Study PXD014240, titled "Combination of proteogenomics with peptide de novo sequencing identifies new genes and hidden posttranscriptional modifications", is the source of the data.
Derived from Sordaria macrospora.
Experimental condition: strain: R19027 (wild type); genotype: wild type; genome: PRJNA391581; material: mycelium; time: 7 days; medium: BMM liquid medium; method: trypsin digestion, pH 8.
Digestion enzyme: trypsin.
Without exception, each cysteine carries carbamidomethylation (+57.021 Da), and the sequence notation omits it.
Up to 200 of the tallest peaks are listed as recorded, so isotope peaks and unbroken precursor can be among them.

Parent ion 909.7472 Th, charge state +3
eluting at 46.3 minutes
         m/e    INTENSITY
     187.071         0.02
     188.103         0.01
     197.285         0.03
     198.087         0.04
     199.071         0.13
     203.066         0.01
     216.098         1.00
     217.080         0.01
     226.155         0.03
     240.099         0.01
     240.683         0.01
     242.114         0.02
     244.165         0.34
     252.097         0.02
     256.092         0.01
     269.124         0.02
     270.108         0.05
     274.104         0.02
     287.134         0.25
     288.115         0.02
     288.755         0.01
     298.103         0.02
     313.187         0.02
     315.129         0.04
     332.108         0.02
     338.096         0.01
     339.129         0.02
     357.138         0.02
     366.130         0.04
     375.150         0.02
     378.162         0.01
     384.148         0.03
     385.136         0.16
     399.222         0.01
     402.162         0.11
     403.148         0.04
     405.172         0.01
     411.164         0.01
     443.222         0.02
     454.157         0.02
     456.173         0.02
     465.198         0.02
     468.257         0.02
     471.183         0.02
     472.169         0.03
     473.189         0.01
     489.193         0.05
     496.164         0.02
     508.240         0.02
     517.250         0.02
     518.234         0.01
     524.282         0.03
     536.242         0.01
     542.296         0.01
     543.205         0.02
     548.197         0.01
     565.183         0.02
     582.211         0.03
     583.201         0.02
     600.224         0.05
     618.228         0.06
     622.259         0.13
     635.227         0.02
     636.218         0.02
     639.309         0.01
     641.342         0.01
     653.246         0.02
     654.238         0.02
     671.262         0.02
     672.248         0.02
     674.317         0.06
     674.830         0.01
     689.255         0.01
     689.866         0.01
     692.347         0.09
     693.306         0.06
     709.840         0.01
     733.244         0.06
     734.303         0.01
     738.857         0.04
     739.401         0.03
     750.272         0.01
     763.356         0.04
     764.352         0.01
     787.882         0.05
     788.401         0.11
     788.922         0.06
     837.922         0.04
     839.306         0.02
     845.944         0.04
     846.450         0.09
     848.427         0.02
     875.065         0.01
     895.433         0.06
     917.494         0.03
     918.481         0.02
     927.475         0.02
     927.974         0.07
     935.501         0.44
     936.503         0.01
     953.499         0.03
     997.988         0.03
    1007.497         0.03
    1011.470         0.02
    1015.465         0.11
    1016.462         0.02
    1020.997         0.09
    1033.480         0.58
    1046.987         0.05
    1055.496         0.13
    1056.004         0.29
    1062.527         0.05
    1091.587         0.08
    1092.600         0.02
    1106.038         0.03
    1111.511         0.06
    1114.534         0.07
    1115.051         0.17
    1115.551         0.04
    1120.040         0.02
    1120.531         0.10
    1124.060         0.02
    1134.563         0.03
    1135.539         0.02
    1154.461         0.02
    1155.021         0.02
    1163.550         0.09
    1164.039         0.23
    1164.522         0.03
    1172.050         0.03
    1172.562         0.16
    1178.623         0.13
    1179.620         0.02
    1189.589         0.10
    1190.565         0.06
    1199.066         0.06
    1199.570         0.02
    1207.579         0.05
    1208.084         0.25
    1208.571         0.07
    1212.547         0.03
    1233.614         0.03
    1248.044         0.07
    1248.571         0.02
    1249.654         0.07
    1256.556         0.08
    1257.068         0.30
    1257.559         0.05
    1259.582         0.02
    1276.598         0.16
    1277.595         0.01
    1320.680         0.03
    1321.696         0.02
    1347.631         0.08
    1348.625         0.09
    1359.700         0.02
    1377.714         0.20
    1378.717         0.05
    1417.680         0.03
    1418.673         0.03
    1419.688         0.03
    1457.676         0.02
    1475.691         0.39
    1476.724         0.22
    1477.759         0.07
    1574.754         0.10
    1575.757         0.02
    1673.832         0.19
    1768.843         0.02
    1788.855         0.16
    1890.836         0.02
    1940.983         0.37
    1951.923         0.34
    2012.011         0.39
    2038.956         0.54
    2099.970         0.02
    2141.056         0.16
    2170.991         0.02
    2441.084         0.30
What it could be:
#1 SQADSEASYDVVGAASGVPSRAPNS(+79.97)PK (confidence 98%)
Formula: C110H176N33O46P
Calculated monoisotopic mass: 2726.2185 Da
Intensity explained: 72%
Bond coverage: 20 of 26
Protein match: BSD domain-containing protein (SMACR_06329, A0A8S8ZWI4)
Protein positions: 408-434
Species: Sordaria macrospora
Order not shown by the fragments: S1-Q2, G17-V18, P19-R21, P23-N24, P26-K27
Peak labels: b2 at 216.098; y9 at 1033.480; y20 at 2038.956; y9-H3PO4 at 935.501; y15 at 1475.691; y21-H3PO4 at 2012.011; y20-H3PO4 at 1940.983; y2 at 244.165; y19 at 1951.923; y24 at 2441.084; y21 2+ iso1 at 1056.004; b3 at 287.134; y15-H3PO4 at 1377.714; y17 at 1673.832; y18 at 1788.855; y22-H3PO4 at 2141.056; y12 at 1276.598; b4-NH3 at 385.136; y11-NH3 at 1172.562; y5 at 622.259; y12-H3PO4 at 1178.623; y21 2+ at 1055.496; b2-NH3 at 199.071; y9-H2O at 1015.465; b4 at 402.162; y16 at 1574.754; y11 at 1189.589; y23 2+ at 1163.550; y13 iso1 at 1348.625; y13 at 1347.631; y25 2+ at 1256.556; y11-H3PO4 at 1091.587; y13-H3PO4 at 1249.654; y25-NH3 2+ at 1248.044; y10-H2O at 1114.534; b6 at 618.228; y22-NH3 2+ at 1111.511; y13 2+ at 674.317; y6 at 693.306; y25-H3PO4 2+ at 1207.579; b3-NH3 at 270.108; b5 at 489.193; y15-H3PO4 iso1 at 1378.717; y16 2+ at 787.882; b6-H2O at 600.224; y21-NH3 2+ at 1046.987; b2-H2O at 198.087; internal QAD at 315.129; internal SYD at 366.130; y18-H3PO4 2+ at 845.944; y2-H2O at 226.155; y24-NH3 2+ at 1212.547; b5-NH3 at 472.169; y24-H3PO4 2+ at 1172.050; y5-H3PO4 at 524.282; y14-H3PO4 at 1320.680; b4-H2O at 384.148; y23-NH3 2+ at 1155.021; y12-NH3 at 1259.582; internal ADS at 274.104; b3-H2O at 269.124; y19-H3PO4 2+ at 927.475; b7-H2O at 671.262; internal SYDV at 465.198; y11-H3PO4 iso1 at 1092.600; y9-H2O iso1 at 1016.462; y9-H3PO4 2+ at 468.257; b5-H2O at 471.183; b7-NH3 at 672.248; y16 iso1 at 1575.757; y3-H3PO4 at 313.187; y20-NH3 2+ at 1011.470; y15-H2O at 1457.676; internal SEAS at 375.150; y9 2+ at 517.250; y12-H3PO4 iso1 at 1179.620; internal AD at 187.071; internal DSE at 332.108; y9-H2O 2+ at 508.240; internal DS at 203.066; internal SE at 217.080; y14 2+ at 709.840; y9-H3PO4 iso1 at 936.503; internal YDV at 378.162; internal ADS-H2O at 256.092; y3 at 411.164; a2 at 188.103; y12 iso1 at 1277.595